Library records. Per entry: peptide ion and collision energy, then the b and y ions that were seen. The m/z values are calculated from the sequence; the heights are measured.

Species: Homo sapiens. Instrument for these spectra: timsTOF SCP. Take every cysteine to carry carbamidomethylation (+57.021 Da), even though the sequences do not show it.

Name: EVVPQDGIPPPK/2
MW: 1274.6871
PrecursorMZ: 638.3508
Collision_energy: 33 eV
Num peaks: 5
229.118 94 b2
328.187 55 b3
438.271 100 y4
553.298 45 b5
948.515 16 y9

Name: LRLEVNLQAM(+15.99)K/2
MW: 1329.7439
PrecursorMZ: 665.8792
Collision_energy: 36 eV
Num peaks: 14
294.148 100 y2
365.185 18 y3
383.277 77 b3
493.244 89 y4
512.319 58 b4
606.328 46 y5
611.388 42 b5
720.371 59 y6
725.430 37 b6
838.515 52 b7
966.573 44 b8
1037.610 46 b9
1061.566 90 y9
1184.646 38 b10

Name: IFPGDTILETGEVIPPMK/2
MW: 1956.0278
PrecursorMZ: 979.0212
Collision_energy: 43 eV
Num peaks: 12
375.206 28 y3
415.234 31 b4
472.259 100 y4
585.343 41 y5
631.309 30 b6
744.393 43 b7
857.477 37 b8
870.475 21 y8
971.523 32 y9
1087.567 33 b10
1213.650 34 y11
1372.699 11 b13

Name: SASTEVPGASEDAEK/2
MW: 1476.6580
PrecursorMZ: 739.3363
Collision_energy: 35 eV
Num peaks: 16
246.108 28 b3
347.156 24 b4
462.219 24 y4
476.199 72 b5
575.267 67 b6
591.262 26 y5
672.320 13 b7
678.294 21 y6
729.341 27 b8
749.331 13 y7
800.378 48 b9
806.353 17 y8
903.405 100 y9
1002.474 33 y10
1131.516 10 y11
1202.517 3 b13

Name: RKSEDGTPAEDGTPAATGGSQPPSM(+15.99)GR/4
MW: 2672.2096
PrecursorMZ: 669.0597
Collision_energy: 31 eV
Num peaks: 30
330.660 89 y6^2
379.176 35 y3
466.208 70 y4
471.736 59 b9^2
495.227 50 y10^2
501.278 58 b4
536.257 87 b10^2
563.261 57 y5
593.770 51 b11^2
616.305 41 b5
622.281 84 b12^2
660.313 100 y6
665.314 55 y14^2
672.805 65 b13^2
673.326 33 b6
756.850 61 b15^2
774.374 67 b7
788.372 46 y7
792.368 75 b16^2
842.892 36 b17^2
871.403 53 b18^2
899.914 58 b19^2
932.425 25 y9
943.430 69 b20^2
950.429 47 y20^2
989.447 30 y10
1007.459 65 b21^2
1090.495 5 y11
1329.622 50 y14
1344.603 48 b13

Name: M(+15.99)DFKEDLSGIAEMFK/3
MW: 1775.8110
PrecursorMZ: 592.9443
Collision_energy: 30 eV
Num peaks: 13
391.655 71 b6^2
425.222 55 y3
491.713 79 b8^2
520.224 39 b9^2
554.264 60 y4
625.301 61 y5
684.347 67 y12^2
738.385 34 y6
782.303 62 b6
795.407 100 y7
882.439 23 y8
982.419 32 b8
1039.440 43 b9

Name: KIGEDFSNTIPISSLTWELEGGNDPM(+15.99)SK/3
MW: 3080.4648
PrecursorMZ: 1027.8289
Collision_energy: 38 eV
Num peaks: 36
381.180 29 y3
389.193 30 b7^2
411.177 3 y8^2
478.233 24 y4
496.738 38 b9^2
553.280 36 b10^2
593.260 27 y5
601.806 34 b11^2
658.348 36 b12^2
689.801 23 y12^2
707.303 14 y6
740.325 42 y13^2
745.380 39 b14^2
764.324 100 y7
777.378 22 b7
801.922 40 b15^2
821.346 50 y8
840.383 44 y15^2
852.446 49 b16^2
891.421 16 b8
950.388 29 y9
988.967 46 y18^2
992.468 31 b9
1010.007 25 b18^2
1045.509 20 y19^2
1063.472 27 y10
1066.549 20 b19^2
1105.552 37 b10
1131.070 38 b20^2
1159.581 27 b21^2
1192.515 16 y11
1196.570 14 y22^2
1302.627 26 b24^2
1378.594 25 y12
1468.187 22 b27^2
1479.642 3 y13

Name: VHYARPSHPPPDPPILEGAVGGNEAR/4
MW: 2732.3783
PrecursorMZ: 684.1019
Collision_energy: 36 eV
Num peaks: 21
474.744 37 b8^2
489.242 34 y4
546.263 22 y5
603.284 92 y6
627.336 23 b5
677.836 100 b12^2
702.353 38 y7
726.363 36 b13^2
773.390 28 y8
774.889 34 b14^2
830.411 22 y9
831.431 66 b15^2
887.973 40 b16^2
948.480 42 b8
952.494 65 b17^2
959.454 21 y10
981.005 62 b18^2
1072.538 28 y11
1142.585 11 b10
1354.665 17 b12
1379.728 13 y14